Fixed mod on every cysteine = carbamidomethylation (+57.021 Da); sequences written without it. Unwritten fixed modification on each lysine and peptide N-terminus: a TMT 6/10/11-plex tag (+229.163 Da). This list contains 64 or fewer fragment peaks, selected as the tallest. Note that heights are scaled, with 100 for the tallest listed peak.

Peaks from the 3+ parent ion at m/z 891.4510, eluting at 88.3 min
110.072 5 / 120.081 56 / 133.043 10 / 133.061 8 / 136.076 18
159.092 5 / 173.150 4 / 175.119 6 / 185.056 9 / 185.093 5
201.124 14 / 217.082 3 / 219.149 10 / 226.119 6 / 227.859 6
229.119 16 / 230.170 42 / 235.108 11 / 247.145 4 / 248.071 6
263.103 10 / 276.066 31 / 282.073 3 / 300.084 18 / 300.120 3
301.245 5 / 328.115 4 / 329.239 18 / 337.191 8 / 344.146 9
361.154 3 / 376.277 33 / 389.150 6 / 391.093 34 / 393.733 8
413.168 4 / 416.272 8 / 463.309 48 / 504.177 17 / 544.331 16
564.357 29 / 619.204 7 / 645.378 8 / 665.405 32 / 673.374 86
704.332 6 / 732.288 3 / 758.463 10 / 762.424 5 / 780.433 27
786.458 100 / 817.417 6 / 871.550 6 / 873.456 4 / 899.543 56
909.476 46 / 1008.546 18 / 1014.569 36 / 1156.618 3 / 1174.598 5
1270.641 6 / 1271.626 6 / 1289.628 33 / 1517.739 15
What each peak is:
376.277 → y1 +K
463.309 → y2 +S
564.357 → y3 +T
665.405 → y4 +T
780.433 → y5 +D
909.476 → y6 +E
1008.546 → y7 +V
1270.641 → y9 +DF
329.239 → b1 +V
416.272 → b2 +S
544.331 → b3 +Q
673.374 → b4 +E
786.458 → b5 +L
899.543 → b6 +I
1014.569 → b7 +D
1174.598 → b8 +C
1289.628 → b9 +D
1517.739 → b11 +ID
762.424 → y5-H2O
1271.626 → b9-H2O
301.245 → a1
645.378 → a4
758.463 → a5
871.550 → a6
201.124 → int. ID-CO
217.082 → int. DT
219.149 → int. FV-CO
229.119 → int. ID
235.108 → int. DF-CO
247.145 → int. FV
248.071 → int. DC-CO
263.103 → int. DF
276.066 → int. DC
344.146 → int. DID
389.150 → int. IDC
391.093 → int. DCD
504.177 → int. IDCD
120.081 → imm(F)
133.043 → imm(C(cam))
230.170 → cleaved tag
Proposed sequence: VSQELIDCDIDFVEDTTSK
Estimated confidence: 0.99
PTMs: only the fixed ones; Theoretical neutral mass: 2671.3304 Da; Intensity explained: 86%; Bonds covered: 18 of 18; Protein match: IP13321p (Dmel\CG15784, Q9W4C1); Residues: 20-38; Observed mass: 2671.331 Da

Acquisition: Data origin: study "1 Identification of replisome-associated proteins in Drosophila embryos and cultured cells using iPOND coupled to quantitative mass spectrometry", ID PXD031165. Source species: Drosophila melanogaster. Sample conditions: extract: iPOND streptavidin pull-down of EdU-labelled nascent chromatin; multiplexed conditions: EdU pulse and thymidine chase replicates. Enzyme: trypsin. Fragmentation technique: HCD.